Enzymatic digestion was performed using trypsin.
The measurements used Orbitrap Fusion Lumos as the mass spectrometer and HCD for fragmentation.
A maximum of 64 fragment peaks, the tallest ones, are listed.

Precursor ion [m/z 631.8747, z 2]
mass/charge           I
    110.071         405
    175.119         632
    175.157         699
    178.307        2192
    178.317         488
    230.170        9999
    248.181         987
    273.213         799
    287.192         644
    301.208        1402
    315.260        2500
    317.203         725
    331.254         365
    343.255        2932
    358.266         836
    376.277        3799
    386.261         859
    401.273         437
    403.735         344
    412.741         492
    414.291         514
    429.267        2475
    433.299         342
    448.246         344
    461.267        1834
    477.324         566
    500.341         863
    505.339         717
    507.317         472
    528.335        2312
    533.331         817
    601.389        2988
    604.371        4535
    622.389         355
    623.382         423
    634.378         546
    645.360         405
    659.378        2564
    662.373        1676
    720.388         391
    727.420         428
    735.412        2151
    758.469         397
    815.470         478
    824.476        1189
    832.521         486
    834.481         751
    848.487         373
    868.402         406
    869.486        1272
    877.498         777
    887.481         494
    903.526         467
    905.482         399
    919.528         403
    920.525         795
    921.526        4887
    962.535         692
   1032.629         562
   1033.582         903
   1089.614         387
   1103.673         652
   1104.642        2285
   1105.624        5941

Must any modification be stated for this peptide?
Yes. Modification entry: a TMT 6/10/11-plex tag on the N-terminus and a TMT 6/10/11-plex tag on K7.

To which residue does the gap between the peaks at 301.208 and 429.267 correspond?
They sit 128.059 apart, and that matches glutamine (Q) (residue mass 128.059).

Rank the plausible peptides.
(tmt)-AQVMPMK(tmt) 99%

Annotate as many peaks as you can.
230.170 cleaved tag; 604.371 y3; 376.277 y1; 659.378 b4; 429.267 b2; 528.335 b3; 735.412 y4; 301.208 b1; 500.341 a3; 358.266 y1-H2O; 273.213 a1; 834.481 y5; 962.535 y6; 507.317 y2; 401.273 a2
Probable second peptide in the scan: (tmt)-GVFEPQK(tmt) (2+, m/z 631.88): 386.261 b2; 533.331 b3; 601.389 y3; 662.373 b4; 877.498 y5; 887.481 b6